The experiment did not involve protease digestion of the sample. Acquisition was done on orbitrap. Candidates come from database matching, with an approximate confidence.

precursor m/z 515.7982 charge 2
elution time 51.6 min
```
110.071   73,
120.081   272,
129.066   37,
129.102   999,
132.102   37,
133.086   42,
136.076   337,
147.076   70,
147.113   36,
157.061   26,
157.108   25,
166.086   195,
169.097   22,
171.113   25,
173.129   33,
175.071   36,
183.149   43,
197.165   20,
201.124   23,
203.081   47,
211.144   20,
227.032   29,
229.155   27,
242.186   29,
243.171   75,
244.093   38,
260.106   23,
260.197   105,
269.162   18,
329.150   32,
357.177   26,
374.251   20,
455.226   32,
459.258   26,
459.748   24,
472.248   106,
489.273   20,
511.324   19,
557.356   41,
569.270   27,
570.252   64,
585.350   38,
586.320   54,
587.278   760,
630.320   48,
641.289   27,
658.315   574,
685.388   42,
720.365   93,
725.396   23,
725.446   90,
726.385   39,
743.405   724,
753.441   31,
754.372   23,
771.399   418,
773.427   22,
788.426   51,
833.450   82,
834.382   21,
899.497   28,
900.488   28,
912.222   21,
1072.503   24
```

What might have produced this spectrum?
RSLDDALKL
Assignment confidence: high

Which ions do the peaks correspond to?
[(132.102, "y1"), (242.186, "y2-H2O"), (243.171, "y2-NH3"), (260.197, "y2"), (455.226, "b4-NH3"), (472.248, "b4"), (569.270, "b5-H2O"), (570.252, "b5-NH3"), (587.278, "b5"), (630.320, "a6"), (641.289, "b6-NH3"), (658.315, "b6"), (743.405, "a7"), (754.372, "b7-NH3"), (771.399, "b7"), (899.497, "b8")]

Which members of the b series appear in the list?
b4, b5, b6, b7 and b8.

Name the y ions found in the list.
y1 and y2.

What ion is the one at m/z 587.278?
It is b5 at m/z 587.278: the first 5 residues (RSLDD), charge 1+.

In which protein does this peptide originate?
Dihydrofolate reductase (DHFR, P00374), residues 92 to 100 (not unique: other genes encoding it, 1).